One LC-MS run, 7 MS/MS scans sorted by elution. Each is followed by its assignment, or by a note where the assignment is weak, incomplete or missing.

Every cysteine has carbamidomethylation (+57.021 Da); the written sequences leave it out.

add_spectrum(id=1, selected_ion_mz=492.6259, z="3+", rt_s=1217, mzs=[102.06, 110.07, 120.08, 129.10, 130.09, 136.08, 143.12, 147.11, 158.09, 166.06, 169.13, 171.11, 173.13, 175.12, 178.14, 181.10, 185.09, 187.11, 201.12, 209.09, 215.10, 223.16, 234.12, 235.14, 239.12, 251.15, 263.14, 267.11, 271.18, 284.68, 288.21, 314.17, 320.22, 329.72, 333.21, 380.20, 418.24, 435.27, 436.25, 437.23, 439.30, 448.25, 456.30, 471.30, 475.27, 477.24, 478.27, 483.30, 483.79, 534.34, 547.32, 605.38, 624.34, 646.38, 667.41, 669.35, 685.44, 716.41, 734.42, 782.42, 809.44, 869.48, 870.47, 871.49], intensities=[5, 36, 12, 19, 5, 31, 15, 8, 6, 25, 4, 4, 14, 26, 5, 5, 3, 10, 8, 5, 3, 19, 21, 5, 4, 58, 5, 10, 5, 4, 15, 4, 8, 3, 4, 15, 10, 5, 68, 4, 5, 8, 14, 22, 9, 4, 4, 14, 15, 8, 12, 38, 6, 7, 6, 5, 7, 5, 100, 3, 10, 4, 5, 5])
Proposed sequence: TVK[Methyl]QPVYVVDVSK - 75%
Fragment matches:
  147.11 y1
  333.21 y3
  448.25 y4
  547.32 y5
  646.38 y6
  809.44 y7
  201.12 b2
  471.30 b4
  284.68 b5++
  667.41 b6
  129.10 y1-H2O
  130.09 y1-NH3
  173.13 a2
  136.08 Y immonium

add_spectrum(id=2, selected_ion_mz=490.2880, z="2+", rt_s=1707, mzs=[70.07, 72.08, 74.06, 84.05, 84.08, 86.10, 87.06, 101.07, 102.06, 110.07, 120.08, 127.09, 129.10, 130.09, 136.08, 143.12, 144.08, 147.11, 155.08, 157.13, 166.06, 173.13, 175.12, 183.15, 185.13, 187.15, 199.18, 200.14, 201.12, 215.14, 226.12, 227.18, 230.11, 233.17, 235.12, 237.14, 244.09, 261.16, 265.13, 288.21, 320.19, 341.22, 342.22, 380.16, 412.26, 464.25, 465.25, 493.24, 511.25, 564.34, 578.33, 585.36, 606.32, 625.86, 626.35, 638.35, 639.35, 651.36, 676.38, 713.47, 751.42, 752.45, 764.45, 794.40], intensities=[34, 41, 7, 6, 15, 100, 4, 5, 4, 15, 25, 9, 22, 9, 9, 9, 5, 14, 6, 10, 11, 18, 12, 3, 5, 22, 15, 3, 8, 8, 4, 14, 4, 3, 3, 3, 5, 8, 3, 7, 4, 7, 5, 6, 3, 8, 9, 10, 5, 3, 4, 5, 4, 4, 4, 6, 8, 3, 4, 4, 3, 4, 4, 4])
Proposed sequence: [Formyl]-HVDLLINK - 75%
Fragment matches:
  147.11 y1
  261.16 y2
  166.06 b1
  265.13 b2
  380.16 b3
  493.24 b4
  606.32 b5
  129.10 y1-H2O
  130.09 y1-NH3
  237.14 a2
  341.22 internal LIN
  72.08 V immonium
  84.08 K-NH3 immonium
  86.10 L/I immonium
  87.06 N immonium
  110.07 H immonium

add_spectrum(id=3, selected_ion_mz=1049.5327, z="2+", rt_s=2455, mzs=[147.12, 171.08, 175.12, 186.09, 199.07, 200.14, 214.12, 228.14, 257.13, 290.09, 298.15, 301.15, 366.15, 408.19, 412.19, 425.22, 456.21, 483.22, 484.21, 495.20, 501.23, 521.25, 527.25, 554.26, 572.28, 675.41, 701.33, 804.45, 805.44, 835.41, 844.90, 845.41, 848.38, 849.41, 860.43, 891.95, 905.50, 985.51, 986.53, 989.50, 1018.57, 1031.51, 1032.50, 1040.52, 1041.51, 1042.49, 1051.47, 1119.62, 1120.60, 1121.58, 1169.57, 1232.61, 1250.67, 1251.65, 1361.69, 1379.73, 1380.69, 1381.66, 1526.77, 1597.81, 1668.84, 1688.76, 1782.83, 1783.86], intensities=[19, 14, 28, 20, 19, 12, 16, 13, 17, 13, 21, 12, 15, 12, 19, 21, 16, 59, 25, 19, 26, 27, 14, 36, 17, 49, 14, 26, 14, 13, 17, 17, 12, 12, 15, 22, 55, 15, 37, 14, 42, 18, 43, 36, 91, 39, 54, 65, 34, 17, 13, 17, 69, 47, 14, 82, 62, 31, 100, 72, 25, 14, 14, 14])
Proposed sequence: ESVNAAFEMTLTEGSK[Methyl]LEK - 60%; ESVNAAFEMTLTEGSKLE[Methyl]K - 25%
Positional isomers that this scan does not fully resolve.
From protein: Enoyl-CoA hydratase, mitochondrial (ECHS1, P30084)
Species: Homo sapiens
Fragment matches for the first candidate:
  147.12 y1
  675.41 y6
  804.45 y7
  905.50 y8
  1018.57 y9
  1119.62 y10
  1250.67 y11
  1379.73 y12
  1526.77 y13
  1597.81 y14
  1668.84 y15
  891.95 y16++
  501.23 b5
  848.38 b8
  1361.69 y12-H2O
  199.07 b2-H2O
  483.22 b5-H2O
  484.21 b5-NH3
  554.26 b6-H2O
  701.33 b7-H2O
  1040.52 prec-H2O++
  186.09 internal NA
  214.12 internal VN
  301.15 internal SVN

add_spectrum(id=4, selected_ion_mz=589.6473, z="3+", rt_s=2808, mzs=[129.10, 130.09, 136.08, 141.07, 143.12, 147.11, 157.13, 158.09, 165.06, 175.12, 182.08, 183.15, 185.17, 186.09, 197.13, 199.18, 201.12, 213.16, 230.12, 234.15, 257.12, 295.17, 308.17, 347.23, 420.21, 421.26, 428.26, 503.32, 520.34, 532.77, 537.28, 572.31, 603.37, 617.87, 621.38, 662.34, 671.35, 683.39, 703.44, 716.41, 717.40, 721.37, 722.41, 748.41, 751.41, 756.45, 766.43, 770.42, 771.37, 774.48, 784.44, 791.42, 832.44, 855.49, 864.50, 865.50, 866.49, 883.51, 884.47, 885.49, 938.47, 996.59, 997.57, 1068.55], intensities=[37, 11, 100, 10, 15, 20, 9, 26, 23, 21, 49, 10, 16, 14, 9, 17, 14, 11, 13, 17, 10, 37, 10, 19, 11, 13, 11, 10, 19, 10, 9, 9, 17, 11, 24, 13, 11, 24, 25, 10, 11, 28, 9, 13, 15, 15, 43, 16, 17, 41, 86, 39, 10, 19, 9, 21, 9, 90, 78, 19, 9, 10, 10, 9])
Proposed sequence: NASEMIDK[Methyl]LTLTFNR - 30%; NASEMID[Methyl]KLTLTFNR - 10%
Positional isomers that this scan does not fully resolve.
Fragment matches for the first candidate:
  175.12 y1
  537.28 y4
  751.41 y6
  864.50 y7
  617.87 y10++
  683.39 y11++
  791.42 y13++
  186.09 b2
  158.09 a2

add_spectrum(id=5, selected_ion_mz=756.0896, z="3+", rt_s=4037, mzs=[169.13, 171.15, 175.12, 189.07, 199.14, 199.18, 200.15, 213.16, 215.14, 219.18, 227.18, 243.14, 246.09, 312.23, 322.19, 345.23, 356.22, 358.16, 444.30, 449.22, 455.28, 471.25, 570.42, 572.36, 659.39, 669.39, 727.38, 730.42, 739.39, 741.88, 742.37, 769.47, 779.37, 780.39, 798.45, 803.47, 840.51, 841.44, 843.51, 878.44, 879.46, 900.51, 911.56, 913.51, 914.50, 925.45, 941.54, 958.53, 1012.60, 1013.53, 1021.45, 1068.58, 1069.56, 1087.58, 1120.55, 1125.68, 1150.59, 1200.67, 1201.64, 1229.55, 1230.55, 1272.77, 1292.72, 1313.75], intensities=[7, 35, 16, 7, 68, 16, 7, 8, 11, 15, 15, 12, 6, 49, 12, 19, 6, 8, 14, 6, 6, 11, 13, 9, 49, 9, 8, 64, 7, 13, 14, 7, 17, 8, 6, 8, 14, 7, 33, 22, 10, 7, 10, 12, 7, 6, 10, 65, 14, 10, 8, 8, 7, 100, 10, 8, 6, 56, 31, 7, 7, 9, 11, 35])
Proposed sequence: MGGSSGALYGLFLTAAAQPLK[Methyl]AK - 30%
Fragment matches:
  840.51 y8
  911.56 y9
  1012.60 y10
  1125.68 y11
  1272.77 y12
  803.47 y15++
  189.07 b2
  246.09 b3
  958.53 y19-H2O++

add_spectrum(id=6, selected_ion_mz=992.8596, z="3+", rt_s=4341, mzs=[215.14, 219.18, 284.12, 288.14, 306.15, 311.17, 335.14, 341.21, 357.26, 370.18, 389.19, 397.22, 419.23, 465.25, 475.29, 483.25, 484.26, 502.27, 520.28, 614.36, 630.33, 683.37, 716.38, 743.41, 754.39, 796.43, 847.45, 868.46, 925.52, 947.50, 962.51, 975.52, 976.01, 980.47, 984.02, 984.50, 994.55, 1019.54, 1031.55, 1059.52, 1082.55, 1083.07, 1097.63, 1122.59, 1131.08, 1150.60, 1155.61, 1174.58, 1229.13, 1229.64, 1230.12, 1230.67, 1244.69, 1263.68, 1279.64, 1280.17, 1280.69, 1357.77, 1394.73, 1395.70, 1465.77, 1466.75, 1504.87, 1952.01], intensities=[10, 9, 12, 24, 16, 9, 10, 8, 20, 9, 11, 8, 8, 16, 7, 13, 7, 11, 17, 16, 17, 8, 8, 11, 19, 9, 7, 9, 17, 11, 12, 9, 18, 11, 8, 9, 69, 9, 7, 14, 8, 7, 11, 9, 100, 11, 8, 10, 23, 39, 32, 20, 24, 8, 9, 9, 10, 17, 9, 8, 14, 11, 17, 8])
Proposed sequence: ASFITPVPGGVGPMTVAMLMQSTVESAK[Methyl]R - 35%
Fragment matches:
  475.29 y4
  1019.54 y9
  1150.60 y10
  1263.68 y11
  1394.73 y12
  1465.77 y13
  947.50 y17++
  976.01 y18++
  1082.55 y21++
  1131.08 y22++
  1229.13 y24++
  1279.64 y25++
  306.15 b3
  419.23 b4
  520.28 b5
  1122.59 y22-NH3++
  288.14 b3-H2O
  502.27 b5-H2O
  311.17 internal VPGG
  465.25 internal PGGVGP

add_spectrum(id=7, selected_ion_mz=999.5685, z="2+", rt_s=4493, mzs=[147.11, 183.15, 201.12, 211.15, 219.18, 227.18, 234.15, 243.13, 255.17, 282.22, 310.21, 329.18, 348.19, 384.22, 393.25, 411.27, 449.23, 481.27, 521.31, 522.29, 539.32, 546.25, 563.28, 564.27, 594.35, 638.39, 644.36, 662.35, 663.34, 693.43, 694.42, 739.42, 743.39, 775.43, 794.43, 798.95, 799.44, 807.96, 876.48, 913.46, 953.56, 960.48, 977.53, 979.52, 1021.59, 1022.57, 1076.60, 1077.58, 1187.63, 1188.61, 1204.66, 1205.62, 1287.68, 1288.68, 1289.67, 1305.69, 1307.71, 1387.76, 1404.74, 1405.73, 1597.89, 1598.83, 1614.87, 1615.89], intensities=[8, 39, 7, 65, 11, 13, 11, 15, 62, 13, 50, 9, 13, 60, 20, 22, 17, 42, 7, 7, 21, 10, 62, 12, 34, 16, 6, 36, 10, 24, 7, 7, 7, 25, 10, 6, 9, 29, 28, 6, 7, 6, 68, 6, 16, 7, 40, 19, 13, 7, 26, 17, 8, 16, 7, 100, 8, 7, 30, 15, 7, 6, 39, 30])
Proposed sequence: [Formyl]-LLEPLVTQVTTLVNTNSK - 90%
Chemical formula: C88H152N22O30
Calculated monoisotopic mass: 1997.1045 Da
Matched intensity: 67%
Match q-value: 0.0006
From protein: Catenin alpha-1 (CTNNA1, P35221)
Species: Homo sapiens
Fragment matches:
  147.11 y1
  234.15 y2
  348.19 y3
  449.23 y4
  563.28 y5
  662.35 y6
  775.43 y7
  876.48 y8
  977.53 y9
  1076.60 y10
  1204.66 y11
  807.96 y15++
  255.17 b2
  384.22 b3
  481.27 b4
  594.35 b5
  693.43 b6
  1021.59 b9
  546.25 y5-NH3
  1187.63 y11-NH3
  1287.68 y12-H2O
  1288.68 y12-NH3
  1387.76 y13-NH3
  1597.89 y15-NH3
  798.95 y15-H2O++
  799.44 y15-NH3++
  227.18 a2
  183.15 internal PL-CO
  201.12 internal VT
  211.15 internal PL
  243.13 internal LE
  310.21 internal PLV
  329.18 internal VTQ
  539.32 internal PLVTQ
  638.39 internal PLVTQV

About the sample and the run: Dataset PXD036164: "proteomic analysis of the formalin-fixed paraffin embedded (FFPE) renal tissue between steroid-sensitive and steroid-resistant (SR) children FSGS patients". The sample was sourced from Homo sapiens. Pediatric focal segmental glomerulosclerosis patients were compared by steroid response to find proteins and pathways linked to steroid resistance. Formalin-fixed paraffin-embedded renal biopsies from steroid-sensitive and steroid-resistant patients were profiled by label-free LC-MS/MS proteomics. The sample: material: kidney biopsy, formalin-fixed paraffin-embedded; clinical group: focal segmental glomerulosclerosis (children). Digested with trypsin. Acquisition: HCD on Q Exactive HF.